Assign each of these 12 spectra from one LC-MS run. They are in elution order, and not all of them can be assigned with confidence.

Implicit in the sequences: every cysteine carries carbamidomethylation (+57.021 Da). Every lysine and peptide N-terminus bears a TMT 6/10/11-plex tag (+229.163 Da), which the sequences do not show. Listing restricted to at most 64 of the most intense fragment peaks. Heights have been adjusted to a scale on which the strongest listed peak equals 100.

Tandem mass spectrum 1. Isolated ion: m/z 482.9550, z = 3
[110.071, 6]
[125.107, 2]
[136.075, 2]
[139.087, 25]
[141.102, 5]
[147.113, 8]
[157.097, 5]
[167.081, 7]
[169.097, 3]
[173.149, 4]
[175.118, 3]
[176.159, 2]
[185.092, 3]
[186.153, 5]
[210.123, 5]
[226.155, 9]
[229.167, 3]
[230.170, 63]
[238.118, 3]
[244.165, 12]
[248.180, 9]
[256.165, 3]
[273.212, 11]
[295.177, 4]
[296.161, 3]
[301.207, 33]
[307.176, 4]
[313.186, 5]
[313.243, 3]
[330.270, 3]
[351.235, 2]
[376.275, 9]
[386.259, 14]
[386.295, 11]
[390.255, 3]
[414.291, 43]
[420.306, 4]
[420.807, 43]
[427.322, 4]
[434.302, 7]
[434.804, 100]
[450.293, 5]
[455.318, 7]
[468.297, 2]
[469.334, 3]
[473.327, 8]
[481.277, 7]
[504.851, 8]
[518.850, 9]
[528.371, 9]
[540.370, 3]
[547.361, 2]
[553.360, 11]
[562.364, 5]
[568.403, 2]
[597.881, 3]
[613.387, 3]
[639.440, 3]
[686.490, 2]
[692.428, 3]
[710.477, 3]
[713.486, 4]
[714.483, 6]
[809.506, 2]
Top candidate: no peptide assigned

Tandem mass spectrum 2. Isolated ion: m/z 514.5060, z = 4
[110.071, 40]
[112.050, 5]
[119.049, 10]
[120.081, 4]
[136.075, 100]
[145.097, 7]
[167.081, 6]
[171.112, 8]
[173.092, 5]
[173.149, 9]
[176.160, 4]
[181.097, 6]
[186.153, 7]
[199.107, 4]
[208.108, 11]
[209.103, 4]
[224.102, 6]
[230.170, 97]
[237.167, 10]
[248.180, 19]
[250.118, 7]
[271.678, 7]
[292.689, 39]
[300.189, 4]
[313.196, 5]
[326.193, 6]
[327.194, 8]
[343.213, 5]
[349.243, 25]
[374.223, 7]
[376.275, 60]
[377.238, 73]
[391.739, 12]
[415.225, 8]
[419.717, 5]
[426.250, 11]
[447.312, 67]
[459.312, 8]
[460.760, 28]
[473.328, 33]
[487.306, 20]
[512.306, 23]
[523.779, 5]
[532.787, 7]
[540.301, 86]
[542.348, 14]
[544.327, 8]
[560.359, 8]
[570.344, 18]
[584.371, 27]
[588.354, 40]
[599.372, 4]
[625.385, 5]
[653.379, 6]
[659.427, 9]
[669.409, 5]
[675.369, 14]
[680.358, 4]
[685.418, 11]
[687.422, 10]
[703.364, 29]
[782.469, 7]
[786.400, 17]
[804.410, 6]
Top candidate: FYYTAGSSS(+79.97)PTHAK
Conf.: probable, 85%
Next best: FYYTAGS(+79.97)SSPTHAK (outside chance, 10%); FYYTAGSS(+79.97)SPTHAK (outside chance, 5%)
Marked peaks (first sequence):
* 376.275 = y1 +K
* 447.312 = y2 +A
* 584.371 = y3 +H
* 292.689 = y3++
* 685.418 = y4 +T
* 343.213 = y4++
* 782.469 = y5 +P
* 391.739 = y5++
* 377.238 = b1 +F
* 540.301 = b2 +Y
* 703.364 = b3 +Y
* 804.410 = b4 +T
* 426.250 = y6-H3PO4++
* 786.400 = b4-H2O
* 349.243 = a1
* 512.306 = a2
* 675.369 = a3
* 145.097 = TA-CO internal
* 171.112 = PT-CO internal
* 173.092 = TA internal
* 181.097 = PT-H2O internal
* 199.107 = PT internal
* 209.103 = HA internal
* 110.071 = Imm-H
* 120.081 = Imm-F
* 136.075 = Imm-Y
* 230.170 = whole tag

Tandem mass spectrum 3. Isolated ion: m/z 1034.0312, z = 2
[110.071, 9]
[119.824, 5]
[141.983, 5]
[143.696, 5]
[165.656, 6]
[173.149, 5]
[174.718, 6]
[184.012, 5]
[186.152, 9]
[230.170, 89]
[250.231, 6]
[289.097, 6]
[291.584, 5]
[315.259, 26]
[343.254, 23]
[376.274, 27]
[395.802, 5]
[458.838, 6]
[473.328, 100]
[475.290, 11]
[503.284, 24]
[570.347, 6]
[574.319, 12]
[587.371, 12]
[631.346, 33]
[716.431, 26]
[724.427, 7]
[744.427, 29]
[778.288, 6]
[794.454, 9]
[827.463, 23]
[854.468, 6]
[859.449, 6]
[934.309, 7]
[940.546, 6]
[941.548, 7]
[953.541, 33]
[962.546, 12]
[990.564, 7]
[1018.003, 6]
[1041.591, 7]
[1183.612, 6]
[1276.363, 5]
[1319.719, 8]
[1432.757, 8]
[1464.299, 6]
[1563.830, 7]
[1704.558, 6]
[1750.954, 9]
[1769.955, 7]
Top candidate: LCAGIM(+15.99)IT(+79.97)ASHNPK
Conf.: uncertain, 60%
Next best: LCAGIM(+15.99)ITAS(+79.97)HNPK (uncertain, 40%)
Marked peaks (first sequence):
* 376.274 = y1 +K
* 473.328 = y2 +P
* 587.371 = y3 +N
* 724.427 = y4 +H
* 343.254 = b1 +L
* 503.284 = b2 +C
* 574.319 = b3 +A
* 631.346 = b4 +G
* 744.427 = b5 +I
* 570.347 = y3-NH3
* 827.463 = b6-CH4SO
* 940.546 = b7-CH4SO
* 315.259 = a1
* 475.290 = a2
* 716.431 = a5
* 289.097 = CAG internal
* 110.071 = Imm-H
* 230.170 = whole tag
* 941.548 = b7-CH4SO isotope

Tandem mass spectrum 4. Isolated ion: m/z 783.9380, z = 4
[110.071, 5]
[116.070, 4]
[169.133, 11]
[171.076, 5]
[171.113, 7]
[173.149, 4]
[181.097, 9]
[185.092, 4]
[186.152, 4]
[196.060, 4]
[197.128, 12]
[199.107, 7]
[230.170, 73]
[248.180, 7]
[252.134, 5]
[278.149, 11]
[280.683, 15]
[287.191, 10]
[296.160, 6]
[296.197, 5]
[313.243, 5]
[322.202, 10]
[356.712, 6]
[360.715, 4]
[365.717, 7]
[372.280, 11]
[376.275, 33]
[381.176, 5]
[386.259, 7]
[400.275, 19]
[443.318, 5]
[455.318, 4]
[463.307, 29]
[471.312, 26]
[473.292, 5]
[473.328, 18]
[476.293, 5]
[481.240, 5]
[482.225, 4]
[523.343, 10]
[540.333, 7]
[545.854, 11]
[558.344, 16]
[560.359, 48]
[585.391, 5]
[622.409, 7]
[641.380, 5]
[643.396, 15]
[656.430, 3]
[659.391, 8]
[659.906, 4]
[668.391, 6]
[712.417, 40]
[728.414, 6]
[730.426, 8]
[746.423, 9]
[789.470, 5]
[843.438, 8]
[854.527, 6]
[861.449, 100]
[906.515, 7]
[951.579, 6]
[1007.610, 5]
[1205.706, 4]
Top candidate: GIASTSDPPTANIKPTPVVST(+79.97)PSK
Conf.: secure, 98%
Marked peaks:
* 376.275 = y1 +K
* 463.307 = y2 +S
* 560.359 = y3 +P
* 280.683 = y3++
* 287.191 = b1 +G
* 400.275 = b2 +I
* 471.312 = b3 +A
* 558.344 = b4 +S
* 659.391 = b5 +T
* 746.423 = b6 +S
* 861.449 = b7 +D
* 906.515 = b14++
* 643.396 = y4-H3PO4
* 322.202 = y4-H3PO4++
* 730.426 = y5-H3PO4
* 365.717 = y5-H3PO4++
* 540.333 = b4-H2O
* 641.380 = b5-H2O
* 728.414 = b6-H2O
* 843.438 = b7-H2O
* 372.280 = a2
* 443.318 = a3
* 169.133 = PV-CO internal
* 171.113 = PT-CO internal
* 181.097 = PT-H2O internal
* 185.092 = PS internal
* 197.128 = PV internal
* 199.107 = PT internal
* 278.149 = PPT-H2O internal
* 296.160 = PPT internal
* 296.197 = PVV internal
* 455.318 = KP internal
* 481.240 = PPTAN internal
* 585.391 = NIK internal
* 656.430 = ANIK internal
* 854.527 = PTANIK internal
* 230.170 = whole tag

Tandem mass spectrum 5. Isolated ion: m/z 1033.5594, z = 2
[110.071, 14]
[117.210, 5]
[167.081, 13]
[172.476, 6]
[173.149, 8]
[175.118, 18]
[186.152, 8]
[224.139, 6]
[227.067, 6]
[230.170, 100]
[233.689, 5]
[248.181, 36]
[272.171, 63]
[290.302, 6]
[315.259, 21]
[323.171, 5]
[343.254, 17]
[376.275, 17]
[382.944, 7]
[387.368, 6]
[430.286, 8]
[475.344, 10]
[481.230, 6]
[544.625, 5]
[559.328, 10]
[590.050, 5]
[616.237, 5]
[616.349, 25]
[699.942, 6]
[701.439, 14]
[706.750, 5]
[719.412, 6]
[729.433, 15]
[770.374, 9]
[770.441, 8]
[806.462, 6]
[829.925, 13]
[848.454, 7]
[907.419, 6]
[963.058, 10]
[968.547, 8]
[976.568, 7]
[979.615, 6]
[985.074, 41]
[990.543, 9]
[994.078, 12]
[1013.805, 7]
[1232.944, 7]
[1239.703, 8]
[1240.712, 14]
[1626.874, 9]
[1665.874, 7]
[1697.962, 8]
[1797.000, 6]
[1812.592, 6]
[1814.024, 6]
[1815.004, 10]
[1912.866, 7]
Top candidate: ISEGLPTPTKMT(+79.97)PR
Conf.: favoured, 65%
Next best: ISEGLPT(+79.97)PTKMTPR (outside chance, 20%); ISEGLPTPT(+79.97)KMTPR (outside chance, 10%)
Marked peaks (first sequence):
* 175.118 = y1 +R
* 272.171 = y2 +P
* 343.254 = b1 +I
* 430.286 = b2 +S
* 559.328 = b3 +E
* 616.349 = b4 +G
* 729.433 = b5 +L
* 1239.703 = y9-H3PO4
* 315.259 = a1
* 701.439 = a5
* 230.170 = whole tag

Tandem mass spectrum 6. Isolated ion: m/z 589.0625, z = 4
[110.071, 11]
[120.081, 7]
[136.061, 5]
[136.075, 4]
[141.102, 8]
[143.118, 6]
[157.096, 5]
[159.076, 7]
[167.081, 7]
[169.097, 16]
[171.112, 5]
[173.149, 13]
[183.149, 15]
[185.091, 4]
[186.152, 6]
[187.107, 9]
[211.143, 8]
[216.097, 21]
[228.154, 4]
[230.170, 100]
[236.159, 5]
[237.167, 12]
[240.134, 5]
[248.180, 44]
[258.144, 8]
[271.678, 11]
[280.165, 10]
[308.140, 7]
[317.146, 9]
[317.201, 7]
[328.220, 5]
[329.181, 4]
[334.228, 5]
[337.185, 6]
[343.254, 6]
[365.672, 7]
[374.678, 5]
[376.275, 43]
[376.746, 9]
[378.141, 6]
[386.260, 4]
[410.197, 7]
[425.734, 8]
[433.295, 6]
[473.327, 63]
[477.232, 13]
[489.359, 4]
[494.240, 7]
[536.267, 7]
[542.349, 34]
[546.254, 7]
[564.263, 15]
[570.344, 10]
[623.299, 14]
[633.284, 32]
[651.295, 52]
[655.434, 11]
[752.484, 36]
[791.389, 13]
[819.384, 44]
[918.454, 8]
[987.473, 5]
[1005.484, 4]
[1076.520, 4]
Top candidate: SCSSPAVSAVSQLPLS(+79.97)PK
Conf.: secure, 99%
Marked peaks:
* 376.275 = y1 +K
* 473.327 = y2 +P
* 237.167 = y2++
* 425.734 = y5++ +PLS(+79.97)
* 317.201 = b1 +S
* 477.232 = b2 +C
* 564.263 = b3 +S
* 651.295 = b4 +S
* 819.384 = b6 +PA
* 918.454 = b7 +V
* 1005.484 = b8 +S
* 1076.520 = b9 +A
* 542.349 = y3-H3PO4
* 623.299 = y3-NH3
* 271.678 = y3-H3PO4++
* 655.434 = y4-H3PO4
* 328.220 = y4-H3PO4++
* 752.484 = y5-H3PO4
* 376.746 = y5-H3PO4++
* 546.254 = b3-H2O
* 633.284 = b4-H2O
* 987.473 = b8-H2O
* 536.267 = a3
* 791.389 = a6
* 141.102 = PA-CO internal
* 143.118 = AV-CO internal
* 157.096 = SP-CO internal
* 159.076 = SA internal
* 167.081 = SP-H2O internal
* 169.097 = PA internal
* 171.112 = AV internal
* 183.149 = LP-CO internal
* 185.091 = SP internal
* 187.107 = VS internal
* 211.143 = LP internal
* 216.097 = SQ internal
* 240.134 = AVS-H2O internal
* 258.144 = AVS internal
* 329.181 = SQL internal
* 378.141 = PLS(+79.97) internal
* 230.170 = whole tag

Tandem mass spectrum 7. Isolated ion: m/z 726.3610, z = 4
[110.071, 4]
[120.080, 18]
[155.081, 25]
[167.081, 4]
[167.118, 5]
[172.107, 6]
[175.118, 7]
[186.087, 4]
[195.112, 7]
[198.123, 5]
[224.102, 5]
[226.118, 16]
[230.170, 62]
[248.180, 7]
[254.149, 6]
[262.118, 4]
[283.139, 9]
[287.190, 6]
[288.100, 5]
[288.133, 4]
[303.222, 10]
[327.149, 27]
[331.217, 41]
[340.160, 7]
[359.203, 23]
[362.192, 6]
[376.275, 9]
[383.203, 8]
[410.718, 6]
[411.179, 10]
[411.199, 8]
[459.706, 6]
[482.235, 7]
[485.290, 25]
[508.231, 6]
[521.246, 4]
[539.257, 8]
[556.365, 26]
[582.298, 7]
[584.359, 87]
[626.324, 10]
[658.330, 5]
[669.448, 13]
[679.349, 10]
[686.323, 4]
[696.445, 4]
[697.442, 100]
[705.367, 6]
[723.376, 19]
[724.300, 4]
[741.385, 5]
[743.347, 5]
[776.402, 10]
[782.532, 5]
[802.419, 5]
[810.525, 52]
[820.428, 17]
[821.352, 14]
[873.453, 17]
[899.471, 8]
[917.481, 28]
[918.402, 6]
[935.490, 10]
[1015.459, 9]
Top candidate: TPGVLLPGAGGAAGFGM(+15.99)TSPPPPTS(+79.97)PSR
Conf.: favoured, 80%
Next best: TPGVLLPGAGGAAGFGM(+15.99)TSPPPPT(+79.97)SPSR (outside chance, 10%)
Marked peaks (first sequence):
* 175.118 = y1 +R
* 359.203 = y3 +PS
* 724.300 = y6 +PTS(+79.97)
* 821.352 = y7 +P
* 411.179 = y7++
* 918.402 = y8 +P
* 459.706 = y8++
* 1015.459 = y9 +P
* 508.231 = y9++
* 331.217 = b1 +T
* 485.290 = b3 +PG
* 584.359 = b4 +V
* 697.442 = b5 +L
* 810.525 = b6 +L
* 626.324 = y6-H3PO4
* 723.376 = y7-H3PO4
* 362.192 = y7-H3PO4++
* 820.428 = y8-H3PO4
* 410.718 = y8-H3PO4++
* 917.481 = y9-H3PO4
* 303.222 = a1
* 556.365 = a4
* 669.448 = a5
* 782.532 = a6
* 155.081 = PG internal
* 167.118 = PP-CO internal
* 186.087 = GAG internal
* 195.112 = PP internal
* 226.118 = PGA internal
* 254.149 = PGV internal
* 262.118 = GFG internal
* 283.139 = PGAG internal
* 340.160 = PGAGG internal
* 411.199 = PGAGGA internal
* 120.080 = Imm-F
* 230.170 = whole tag

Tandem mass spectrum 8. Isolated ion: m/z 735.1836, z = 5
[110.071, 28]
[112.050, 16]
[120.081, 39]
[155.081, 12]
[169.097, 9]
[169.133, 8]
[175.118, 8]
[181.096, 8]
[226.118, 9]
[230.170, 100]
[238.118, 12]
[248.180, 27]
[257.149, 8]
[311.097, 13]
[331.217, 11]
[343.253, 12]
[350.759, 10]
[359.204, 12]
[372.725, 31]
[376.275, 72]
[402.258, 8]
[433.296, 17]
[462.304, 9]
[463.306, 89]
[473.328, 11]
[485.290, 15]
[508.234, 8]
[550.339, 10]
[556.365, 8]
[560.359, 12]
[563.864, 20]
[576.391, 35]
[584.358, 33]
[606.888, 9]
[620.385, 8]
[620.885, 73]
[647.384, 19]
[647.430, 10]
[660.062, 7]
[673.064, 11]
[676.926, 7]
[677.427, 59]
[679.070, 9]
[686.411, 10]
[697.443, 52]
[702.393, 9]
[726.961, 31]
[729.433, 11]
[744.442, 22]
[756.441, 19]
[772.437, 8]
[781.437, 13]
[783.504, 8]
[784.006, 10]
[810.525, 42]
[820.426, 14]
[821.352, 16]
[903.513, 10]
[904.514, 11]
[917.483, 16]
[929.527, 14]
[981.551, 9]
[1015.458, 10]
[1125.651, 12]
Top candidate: IKPVTENLVLSS(+79.97)HTGFCQSSGDEALSK
Conf.: outside chance, 20%
Next best: IKPVTENLVLSSHTGFCQSS(+79.97)GDEALSK (outside chance, 20%); IKPVTENLVLS(+79.97)SHTGFCQSSGDEALSK (outside chance, 15%); IKPVTENLVLSSHTGFCQS(+79.97)SGDEALSK (outside chance, 15%)
Marked peaks (first sequence):
* 376.275 = y1 +K
* 463.306 = y2 +S
* 576.391 = y3 +L
* 647.430 = y4 +A
* 343.253 = b1 +I
* 350.759 = b2++ +K
* 563.864 = b6++
* 620.885 = b7++ +N
* 677.427 = b8++ +L
* 726.961 = b9++ +V
* 783.504 = b10++ +L
* 110.071 = Imm-H
* 120.081 = Imm-F
* 230.170 = whole tag
* 784.006 = b10++ isotope

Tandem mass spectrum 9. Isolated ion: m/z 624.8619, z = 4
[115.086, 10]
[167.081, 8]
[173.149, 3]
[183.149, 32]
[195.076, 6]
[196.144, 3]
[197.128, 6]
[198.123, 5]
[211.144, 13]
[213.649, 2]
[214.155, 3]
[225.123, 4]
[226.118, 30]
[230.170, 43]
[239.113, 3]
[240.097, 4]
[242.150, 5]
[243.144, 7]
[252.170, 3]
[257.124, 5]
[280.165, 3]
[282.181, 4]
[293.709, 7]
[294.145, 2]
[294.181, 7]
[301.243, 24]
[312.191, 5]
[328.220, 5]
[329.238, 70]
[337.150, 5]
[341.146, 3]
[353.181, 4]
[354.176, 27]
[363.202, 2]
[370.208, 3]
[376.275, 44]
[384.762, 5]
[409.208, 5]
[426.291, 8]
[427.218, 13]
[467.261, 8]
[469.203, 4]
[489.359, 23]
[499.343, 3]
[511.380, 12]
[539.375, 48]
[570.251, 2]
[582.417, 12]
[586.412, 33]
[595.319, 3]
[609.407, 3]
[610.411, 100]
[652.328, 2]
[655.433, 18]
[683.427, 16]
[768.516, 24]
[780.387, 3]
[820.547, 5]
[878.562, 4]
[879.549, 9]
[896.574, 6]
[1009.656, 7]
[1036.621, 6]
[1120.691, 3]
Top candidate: VPLAPITDPQQLQLS(+79.97)PLK
Conf.: secure, 99%
Marked peaks:
* 376.275 = y1 +K
* 489.359 = y2 +L
* 586.412 = y3 +P
* 293.709 = y3++
* 329.238 = b1 +V
* 426.291 = b2 +P
* 539.375 = b3 +L
* 610.411 = b4 +A
* 820.547 = b6 +PI
* 1036.621 = b8 +TD
* 655.433 = y4-H3PO4
* 328.220 = y4-H3PO4++
* 768.516 = y5-H3PO4
* 384.762 = y5-H3PO4++
* 896.574 = y6-H3PO4
* 1009.656 = y7-H3PO4
* 301.243 = a1
* 511.380 = a3
* 582.417 = a4
* 183.149 = PL-CO internal
* 198.123 = PQ-CO internal
* 211.144 = PL internal
* 214.155 = QL-CO internal
* 226.118 = PQ internal
* 242.150 = QL internal
* 257.124 = QQ internal
* 282.181 = PLA internal
* 294.181 = PIT-H2O internal
* 312.191 = PIT internal
* 341.146 = DPQ internal
* 354.176 = PQQ internal
* 370.208 = QQL internal
* 427.218 = PITD internal
* 467.261 = PQQL internal
* 469.203 = DPQQ internal
* 595.319 = PQQLQ internal
* 652.328 = PITDPQ internal
* 230.170 = whole tag

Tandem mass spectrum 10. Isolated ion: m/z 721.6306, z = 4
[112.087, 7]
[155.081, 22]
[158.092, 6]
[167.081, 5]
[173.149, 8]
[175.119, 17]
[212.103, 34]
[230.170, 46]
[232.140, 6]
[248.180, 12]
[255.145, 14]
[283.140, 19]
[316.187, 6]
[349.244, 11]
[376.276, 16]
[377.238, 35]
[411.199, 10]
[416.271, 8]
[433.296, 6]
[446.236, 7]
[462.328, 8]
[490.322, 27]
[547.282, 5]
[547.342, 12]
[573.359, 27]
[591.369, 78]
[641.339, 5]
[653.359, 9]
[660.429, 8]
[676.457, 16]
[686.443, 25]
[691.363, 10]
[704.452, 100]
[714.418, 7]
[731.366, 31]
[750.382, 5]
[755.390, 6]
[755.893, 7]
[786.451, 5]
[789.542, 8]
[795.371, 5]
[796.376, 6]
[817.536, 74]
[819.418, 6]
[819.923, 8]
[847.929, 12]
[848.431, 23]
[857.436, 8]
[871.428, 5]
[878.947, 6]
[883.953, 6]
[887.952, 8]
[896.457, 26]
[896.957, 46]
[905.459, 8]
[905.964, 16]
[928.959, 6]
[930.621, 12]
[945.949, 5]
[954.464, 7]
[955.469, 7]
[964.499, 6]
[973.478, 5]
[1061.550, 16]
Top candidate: FITLLLPGGAQTAVRPGS(+79.97)PSTSTM(+15.99)R
Conf.: favoured, 65%
Next best: FITLLLPGGAQT(+79.97)AVRPGSPSTSTM(+15.99)R (outside chance, 15%)
Marked peaks (first sequence):
* 175.119 = y1 +R
* 212.103 = y3++ +TM(+15.99)
* 795.371 = y7
* 377.238 = b1 +F
* 490.322 = b2 +I
* 591.369 = b3 +T
* 704.452 = b4 +L
* 817.536 = b5 +L
* 930.621 = b6 +L
* 158.092 = y1-NH3
* 446.236 = y4-CH4SO
* 547.282 = y5-CH4SO
* 731.366 = y7-CH4SO
* 573.359 = b3-H2O
* 686.443 = b4-H2O
* 349.244 = a1
* 462.328 = a2
* 676.457 = a4
* 789.542 = a5
* 155.081 = PG internal
* 283.140 = PGGA internal
* 411.199 = PGGAQ internal
* 112.087 = Imm-R-NH3
* 230.170 = whole tag

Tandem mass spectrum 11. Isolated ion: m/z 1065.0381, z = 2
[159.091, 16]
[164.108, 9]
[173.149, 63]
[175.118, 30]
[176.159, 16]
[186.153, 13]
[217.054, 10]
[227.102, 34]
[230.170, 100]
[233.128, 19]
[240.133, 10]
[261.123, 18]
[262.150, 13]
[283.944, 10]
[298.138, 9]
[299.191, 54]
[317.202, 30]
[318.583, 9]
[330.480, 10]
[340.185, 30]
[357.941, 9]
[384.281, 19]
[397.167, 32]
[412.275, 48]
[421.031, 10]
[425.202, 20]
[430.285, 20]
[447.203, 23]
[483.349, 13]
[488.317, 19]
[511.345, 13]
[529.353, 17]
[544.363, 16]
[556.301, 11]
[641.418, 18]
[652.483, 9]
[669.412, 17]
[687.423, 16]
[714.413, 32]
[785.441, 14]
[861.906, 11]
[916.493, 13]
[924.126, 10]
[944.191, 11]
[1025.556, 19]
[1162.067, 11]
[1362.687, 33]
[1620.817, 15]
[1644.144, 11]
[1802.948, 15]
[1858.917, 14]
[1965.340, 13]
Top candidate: SLVGT(+79.97)PYWMAPELISR
Conf.: favoured, 75%
Next best: S(+79.97)LVGTPYWMAPELISR (outside chance, 20%)
Marked peaks (first sequence):
* 175.118 = y1 +R
* 262.150 = y2 +S
* 488.317 = y4 +LI
* 714.413 = y6 +PE
* 916.493 = y8 +MA
* 1362.687 = y11 +PYW
* 317.202 = b1 +S
* 430.285 = b2 +L
* 529.353 = b3 +V
* 412.275 = b2-H2O
* 511.345 = b3-H2O
* 669.412 = b5-H3PO4
* 298.138 = APE internal
* 340.185 = PEL internal
* 447.203 = PYW internal
* 159.091 = Imm-W
* 230.170 = whole tag

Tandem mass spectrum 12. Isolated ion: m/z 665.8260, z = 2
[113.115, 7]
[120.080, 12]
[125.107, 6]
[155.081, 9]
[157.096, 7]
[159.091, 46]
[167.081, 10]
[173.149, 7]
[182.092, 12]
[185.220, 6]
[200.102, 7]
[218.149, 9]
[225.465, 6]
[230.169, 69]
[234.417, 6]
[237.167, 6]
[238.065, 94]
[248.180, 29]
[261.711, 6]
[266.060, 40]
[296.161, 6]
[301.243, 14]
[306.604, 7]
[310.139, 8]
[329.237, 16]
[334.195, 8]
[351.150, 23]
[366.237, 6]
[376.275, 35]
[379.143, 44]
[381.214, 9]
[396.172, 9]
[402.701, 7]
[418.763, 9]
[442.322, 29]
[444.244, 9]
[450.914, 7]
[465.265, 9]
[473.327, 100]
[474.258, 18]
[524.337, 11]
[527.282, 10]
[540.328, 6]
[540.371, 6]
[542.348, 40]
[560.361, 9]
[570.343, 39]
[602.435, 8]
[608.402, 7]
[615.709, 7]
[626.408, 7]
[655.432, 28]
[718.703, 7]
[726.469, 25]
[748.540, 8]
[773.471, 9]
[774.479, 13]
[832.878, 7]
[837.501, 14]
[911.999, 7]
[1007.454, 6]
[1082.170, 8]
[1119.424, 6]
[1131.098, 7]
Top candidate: not identified

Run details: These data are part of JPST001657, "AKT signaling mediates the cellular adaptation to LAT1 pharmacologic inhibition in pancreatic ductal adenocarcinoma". The sample is from Homo sapiens. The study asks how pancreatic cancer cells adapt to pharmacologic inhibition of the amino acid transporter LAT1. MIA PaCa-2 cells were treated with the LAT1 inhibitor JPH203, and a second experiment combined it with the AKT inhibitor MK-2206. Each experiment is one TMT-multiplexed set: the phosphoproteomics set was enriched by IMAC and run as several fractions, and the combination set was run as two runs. For digestion, trypsin was used. Analysis was carried out on Q Exactive.